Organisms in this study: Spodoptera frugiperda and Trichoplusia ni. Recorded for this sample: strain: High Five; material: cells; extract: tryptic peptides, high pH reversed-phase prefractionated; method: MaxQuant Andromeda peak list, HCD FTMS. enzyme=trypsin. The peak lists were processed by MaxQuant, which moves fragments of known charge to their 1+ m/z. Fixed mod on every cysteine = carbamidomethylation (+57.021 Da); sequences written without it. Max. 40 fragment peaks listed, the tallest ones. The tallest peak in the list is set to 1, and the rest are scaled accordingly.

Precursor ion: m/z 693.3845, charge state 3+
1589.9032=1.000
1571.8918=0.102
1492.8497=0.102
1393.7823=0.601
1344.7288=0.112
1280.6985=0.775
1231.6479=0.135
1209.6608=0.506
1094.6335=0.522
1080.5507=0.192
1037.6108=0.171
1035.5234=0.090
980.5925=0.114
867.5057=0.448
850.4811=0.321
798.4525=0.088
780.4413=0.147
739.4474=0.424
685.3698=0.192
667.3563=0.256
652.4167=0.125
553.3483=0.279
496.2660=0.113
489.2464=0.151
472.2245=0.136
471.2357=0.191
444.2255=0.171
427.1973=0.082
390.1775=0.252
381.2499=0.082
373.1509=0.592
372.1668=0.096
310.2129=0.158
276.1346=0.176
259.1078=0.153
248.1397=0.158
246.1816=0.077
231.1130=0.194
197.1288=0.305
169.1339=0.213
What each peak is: int(VP-CO) at 169.1339 | int(VP) at 197.1288 | y2 at 246.1816 | a2 at 248.1397 | b2-NH3 at 259.1078 | b2 at 276.1346 | int(PVI) at 310.2129 | b3-H2O at 372.1668 | b3-NH3 at 373.1509 | int(PVIA) at 381.2499 | b3 at 390.1775 | b4-H2O at 471.2357 | b4-NH3 at 472.2245 | b4 at 489.2464 | y5 at 553.3483 | y6 at 652.4167 | b6-H2O at 667.3563 | b6 at 685.3698 | y7 at 739.4474 | b7-H2O at 780.4413 | b7 at 798.4525 | y8-NH3 at 850.4811 | y8 at 867.5057 | y9 at 980.5925 | y10 at 1037.6108 | b11-H2O at 1080.5507 | y11 at 1094.6335 | y12 at 1209.6608 | y13 at 1280.6985 | y14 at 1393.7823 | y15 at 1492.8497 | y16-H2O at 1571.8918 | y16 at 1589.9032
ID: QFNVPVIADGGIQSVGHIVK (0.99)
Mods: none
Calculated mass: 2077.1320 Da
Precursor neutral mass: 2077.132 Da